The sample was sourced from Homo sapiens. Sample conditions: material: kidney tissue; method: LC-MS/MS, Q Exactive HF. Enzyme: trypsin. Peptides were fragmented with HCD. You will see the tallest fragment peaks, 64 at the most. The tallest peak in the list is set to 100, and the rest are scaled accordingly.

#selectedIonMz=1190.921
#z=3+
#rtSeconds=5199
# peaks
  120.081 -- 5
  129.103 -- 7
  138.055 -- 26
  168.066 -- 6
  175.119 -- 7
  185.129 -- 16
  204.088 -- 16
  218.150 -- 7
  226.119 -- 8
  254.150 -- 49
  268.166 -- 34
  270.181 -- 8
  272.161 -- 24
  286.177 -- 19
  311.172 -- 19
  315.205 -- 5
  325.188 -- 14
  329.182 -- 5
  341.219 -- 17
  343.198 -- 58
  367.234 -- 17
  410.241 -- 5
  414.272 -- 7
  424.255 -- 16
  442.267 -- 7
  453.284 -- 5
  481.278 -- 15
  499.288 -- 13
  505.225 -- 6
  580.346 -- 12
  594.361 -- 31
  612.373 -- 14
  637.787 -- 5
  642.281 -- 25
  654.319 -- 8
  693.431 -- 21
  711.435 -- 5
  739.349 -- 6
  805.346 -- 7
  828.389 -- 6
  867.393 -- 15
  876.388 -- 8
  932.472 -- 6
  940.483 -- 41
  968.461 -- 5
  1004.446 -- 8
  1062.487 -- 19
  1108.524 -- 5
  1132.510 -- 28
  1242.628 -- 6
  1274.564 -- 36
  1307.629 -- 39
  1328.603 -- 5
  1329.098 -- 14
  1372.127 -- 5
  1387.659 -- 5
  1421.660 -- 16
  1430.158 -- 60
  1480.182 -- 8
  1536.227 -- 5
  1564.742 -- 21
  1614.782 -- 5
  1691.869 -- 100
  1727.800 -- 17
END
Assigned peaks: y5 505.225 | y6 642.281 | y7 805.346 | y8 876.388 | y10 1062.487 | y12 1274.564 | y12 2+ 637.787 | y13 1387.659 | y16 1727.800 | y25 2+ 1430.158 | y27 2+ 1536.227 | y28 2+ 1564.742 | b3 272.161 | b4 343.198 | b5 442.267 | b6 499.288 | b7 612.373 | b8 711.435 | y1-H2O 129.103 | b3-H2O 254.150 | b4-H2O 325.188 | b5-H2O 424.255 | b6-H2O 481.278 | b7-H2O 594.361 | b8-H2O 693.431 | a4 315.205 | a5 414.272 | int. IA 185.129 | int. PQ 226.119 | int. TIA-H2O 268.166 | int. VGL 270.181 | int. TIA 286.177 | int. IAVG 341.219 | int. GLVP 367.234
Peptide: GTIAVGLVPQYYSLDHQPGWLPDSVAYHADDGK via the M+1 peak (prob. 90%)
Modifications: none
Calculated mass: 3568.7263 Da
Explained intensity: 58%